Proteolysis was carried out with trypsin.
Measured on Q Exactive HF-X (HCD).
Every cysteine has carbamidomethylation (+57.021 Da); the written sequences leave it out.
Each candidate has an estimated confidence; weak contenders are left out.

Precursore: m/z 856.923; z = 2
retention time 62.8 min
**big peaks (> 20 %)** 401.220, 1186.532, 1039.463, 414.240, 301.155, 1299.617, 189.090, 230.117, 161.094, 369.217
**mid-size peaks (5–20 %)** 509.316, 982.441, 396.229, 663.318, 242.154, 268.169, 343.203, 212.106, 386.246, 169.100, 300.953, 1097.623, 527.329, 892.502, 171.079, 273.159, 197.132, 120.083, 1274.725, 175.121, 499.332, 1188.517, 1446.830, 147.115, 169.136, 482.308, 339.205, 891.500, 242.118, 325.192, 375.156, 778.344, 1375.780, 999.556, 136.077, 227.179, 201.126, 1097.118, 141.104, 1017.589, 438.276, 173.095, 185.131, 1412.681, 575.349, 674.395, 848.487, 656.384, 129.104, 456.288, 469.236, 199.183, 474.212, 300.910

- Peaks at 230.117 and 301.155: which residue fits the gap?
  The gap amounts to 71.038; the matching residue is alanine (A) at residue mass 71.037.

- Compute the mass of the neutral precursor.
  Neutral mass: 1711.831 Da; formula: (m/z − 1.00728) × 2.

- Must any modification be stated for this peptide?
  Negative.

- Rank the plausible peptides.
  ATGALLFGGFDFDPER [90%]

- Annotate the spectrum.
  120.083 [imm. F], 173.095 [b2], 175.121 [y1], 185.131 [AL internal], 199.183 [LL-CO internal], 212.106 [b3-H2O], 227.179 [LL internal], 230.117 [b3], 242.154 [GAL internal], 273.159 [a4], 301.155 [b4], 343.203 [TGAL internal], 386.246 [a5], 396.229 [b5-H2O], 401.220 [y3], 414.240 [b5], 499.332 [a6], 509.316 [b6-H2O], 527.329 [b6], 656.384 [b7-H2O], 663.318 [y5], 674.395 [b7], 778.344 [y6], 982.441 [y8], 1039.463 [y9], 1186.532 [y10], 1299.617 [y11]

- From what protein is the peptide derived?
  isochorismate synthase (MX635_02480, A0AAW8RAE1, Carnobacterium divergens), residues 102 to 117; the same sequence is also encoded elsewhere (other genes: 1).

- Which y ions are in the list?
  y1, y3, y5, y6, y8, y9, y10 and y11.

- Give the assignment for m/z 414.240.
  m/z 414.240 is b5: the first 5 residues (ATGAL), charge 1+.

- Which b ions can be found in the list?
  b2, b3, b4, b5, b6 and b7.